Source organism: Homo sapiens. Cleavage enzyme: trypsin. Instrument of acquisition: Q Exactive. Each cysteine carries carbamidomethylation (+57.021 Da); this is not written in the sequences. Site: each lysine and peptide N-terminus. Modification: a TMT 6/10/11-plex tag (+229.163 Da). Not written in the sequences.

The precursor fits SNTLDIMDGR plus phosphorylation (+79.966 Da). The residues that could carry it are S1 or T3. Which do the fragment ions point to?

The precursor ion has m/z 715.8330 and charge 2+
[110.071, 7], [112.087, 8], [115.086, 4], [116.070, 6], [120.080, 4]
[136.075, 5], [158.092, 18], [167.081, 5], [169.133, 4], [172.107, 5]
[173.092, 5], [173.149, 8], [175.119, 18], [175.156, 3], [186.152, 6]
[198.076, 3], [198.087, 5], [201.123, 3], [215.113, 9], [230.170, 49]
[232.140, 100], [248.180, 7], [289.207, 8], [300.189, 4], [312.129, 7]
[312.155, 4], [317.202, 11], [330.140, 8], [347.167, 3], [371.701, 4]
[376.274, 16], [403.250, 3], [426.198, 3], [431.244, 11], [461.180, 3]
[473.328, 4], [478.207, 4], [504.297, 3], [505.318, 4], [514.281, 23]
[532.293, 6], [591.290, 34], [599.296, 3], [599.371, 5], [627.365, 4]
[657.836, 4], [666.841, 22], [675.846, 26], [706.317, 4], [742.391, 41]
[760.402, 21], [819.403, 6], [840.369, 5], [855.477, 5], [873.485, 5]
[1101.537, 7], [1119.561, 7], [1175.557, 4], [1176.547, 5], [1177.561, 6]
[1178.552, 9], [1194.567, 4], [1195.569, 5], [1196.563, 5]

Compatible with b1 at 317.202 and b2 at 431.244: T3. Not compatible: S1. The site is T3, and the peptide is written SNT[+79.9663]LDIMDGR.

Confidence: secure
Ion assignments: 112.087 = imm R-17, 158.092 = y1-17, 175.119 = y1, 215.113 = y2-17, 230.170 = whole tag, 232.140 = y2, 289.207 = a1, 317.202 = b1, 330.140 = y3-17, 347.167 = y3, 403.250 = a2, 431.244 = b2, 461.180 = y4-17, 478.207 = y4, 514.281 = b3-98, 591.290 = y5, 627.365 = b4-98, 666.841 = precursor-98^2, 706.317 = y6, 742.391 = b5-98, 819.403 = y7, 840.369 = b5, 855.477 = b6-98, 1101.537 = b8-98